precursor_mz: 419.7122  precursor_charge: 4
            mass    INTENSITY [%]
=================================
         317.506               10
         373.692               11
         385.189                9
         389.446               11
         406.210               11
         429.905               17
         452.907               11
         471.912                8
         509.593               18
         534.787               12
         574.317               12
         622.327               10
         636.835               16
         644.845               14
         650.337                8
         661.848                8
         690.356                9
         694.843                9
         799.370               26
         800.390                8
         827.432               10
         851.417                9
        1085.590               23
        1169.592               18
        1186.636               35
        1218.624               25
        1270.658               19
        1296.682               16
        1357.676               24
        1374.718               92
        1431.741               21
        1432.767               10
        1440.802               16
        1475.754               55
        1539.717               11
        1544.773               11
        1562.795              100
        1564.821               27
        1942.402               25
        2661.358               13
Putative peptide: (ac)-ASTSTTIRSHSSSRR
Confidence: highly likely
Mods: acetylation on the N-terminus
Formula: C65H114N26O26
Bonds covered: 5 of 14
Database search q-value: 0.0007
Neutral mass: 1674.820 Da
Stretches of unproven order: S4-T5, I7-R15
Annotation:
- y14, 1562.795
- y12, 1374.718
- y13, 1475.754
- y10, 1186.636
- y9, 1085.590
- y11-NH3, 1270.658
- y9-NH3^2, 534.787
- y14-H2O, 1544.773

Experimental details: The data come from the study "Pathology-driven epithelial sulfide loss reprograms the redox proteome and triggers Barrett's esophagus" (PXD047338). The specimen is from Homo sapiens. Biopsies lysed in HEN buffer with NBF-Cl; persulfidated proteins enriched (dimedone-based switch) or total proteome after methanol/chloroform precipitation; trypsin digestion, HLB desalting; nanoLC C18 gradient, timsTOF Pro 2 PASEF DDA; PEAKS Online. Conditions of this sample: material: esophageal biopsy. Digested with trypsin. The experiment used timsTOF Pro 2 as its mass spectrometer.